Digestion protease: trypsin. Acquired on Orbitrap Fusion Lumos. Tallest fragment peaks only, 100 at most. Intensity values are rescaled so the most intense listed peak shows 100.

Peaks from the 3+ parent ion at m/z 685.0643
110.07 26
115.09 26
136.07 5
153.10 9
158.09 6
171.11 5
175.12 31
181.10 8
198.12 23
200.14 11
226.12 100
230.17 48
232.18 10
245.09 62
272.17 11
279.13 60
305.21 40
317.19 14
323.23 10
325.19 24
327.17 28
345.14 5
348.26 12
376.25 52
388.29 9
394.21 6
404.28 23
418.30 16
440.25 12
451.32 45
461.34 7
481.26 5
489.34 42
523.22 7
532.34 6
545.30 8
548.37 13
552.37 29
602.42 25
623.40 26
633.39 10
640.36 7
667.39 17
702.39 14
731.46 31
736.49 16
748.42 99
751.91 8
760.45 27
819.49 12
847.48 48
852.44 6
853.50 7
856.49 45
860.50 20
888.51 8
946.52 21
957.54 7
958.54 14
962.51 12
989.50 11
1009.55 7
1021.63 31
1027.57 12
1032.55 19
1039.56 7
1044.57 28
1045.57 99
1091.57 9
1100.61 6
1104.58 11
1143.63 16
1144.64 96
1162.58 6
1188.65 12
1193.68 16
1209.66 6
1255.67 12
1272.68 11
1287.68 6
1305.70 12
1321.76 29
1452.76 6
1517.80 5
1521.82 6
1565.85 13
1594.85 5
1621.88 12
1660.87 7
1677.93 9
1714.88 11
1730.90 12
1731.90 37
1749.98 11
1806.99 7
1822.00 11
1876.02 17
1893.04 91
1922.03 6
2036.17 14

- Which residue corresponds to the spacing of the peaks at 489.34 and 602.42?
  The interval measures 113.08 and matches leucine or isoleucine (L/I), residue mass 113.08.

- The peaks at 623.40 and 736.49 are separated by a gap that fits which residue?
  Taking the difference yields 113.09, in agreement with leucine or isoleucine (L/I), residue mass 113.08.

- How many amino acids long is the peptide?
  13 residues.

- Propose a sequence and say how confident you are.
  (tmtpro)-AIIEEGDREIATK(tmtpro)
ID confidence: very strong

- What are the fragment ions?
  451.32 = y1, 552.37 = y2, 623.40 = y3, 736.49 = y4, 1021.63 = y6, 1193.68 = y8, 1677.93 = y12, 376.25 = b1, 489.34 = b2, 602.42 = b3, 731.46 = b4, 860.50 = b5, 1032.55 = b7, 1188.65 = b8, 1305.70 = y9-NH3, 348.26 = a1, 461.34 = a2, 305.21 = cleaved tag

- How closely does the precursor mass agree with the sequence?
  Computed m/z 685.0643, giving -0.1 ppm error.